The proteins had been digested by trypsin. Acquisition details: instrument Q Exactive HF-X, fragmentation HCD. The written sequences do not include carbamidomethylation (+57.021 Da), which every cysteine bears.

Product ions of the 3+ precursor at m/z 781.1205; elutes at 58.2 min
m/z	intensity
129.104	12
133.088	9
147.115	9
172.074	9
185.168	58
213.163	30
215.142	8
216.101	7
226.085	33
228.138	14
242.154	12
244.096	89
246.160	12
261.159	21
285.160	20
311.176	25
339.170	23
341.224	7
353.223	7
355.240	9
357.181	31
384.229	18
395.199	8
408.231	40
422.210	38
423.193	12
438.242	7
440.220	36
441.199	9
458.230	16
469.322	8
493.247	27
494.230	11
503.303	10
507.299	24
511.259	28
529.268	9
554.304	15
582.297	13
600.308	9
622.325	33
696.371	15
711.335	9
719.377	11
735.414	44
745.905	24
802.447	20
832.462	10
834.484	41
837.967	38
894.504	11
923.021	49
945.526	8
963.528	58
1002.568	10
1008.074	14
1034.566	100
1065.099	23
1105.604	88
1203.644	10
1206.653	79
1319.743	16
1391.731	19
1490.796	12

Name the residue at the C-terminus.
Arginine, symbol R.

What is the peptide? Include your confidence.
VLNGLGIAIVSTSNGLLTDKEAR
P(correct): 0.99

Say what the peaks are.
a2 at 185.168; y18 2+ at 923.021; y16 2+ at 837.967; b2 at 213.163; y14 2+ at 745.905; y21 2+ at 1065.099; int LNG at 285.160; y15 2+ at 802.447; y13 at 1391.731; b4 at 384.229; y13 2+ at 696.371; int GLG at 228.138; y20 2+ at 1008.074; int GIA at 242.154; y14 at 1490.796; y2 at 246.160; y6 at 719.377; y17 2+ at 894.504; y7 at 832.462; y9 at 1002.568; y4 at 503.303; y11 at 1203.644; int LGIA at 355.240; int GLGI at 341.224
Likely also present: ENLTAAEVIDVFNK/2 at m/z 781.92, with y1 at 147.115; b2 at 244.096; y2 at 261.159; b3 at 357.181; y3 at 408.231; b4 at 458.230; y4 at 507.299; b5 at 529.268; b6 at 600.308; y5 at 622.325; y6 at 735.414; y7 at 834.484; y8 at 963.528; y9 at 1034.566; y10 at 1105.604; y11 at 1206.653; y12 at 1319.743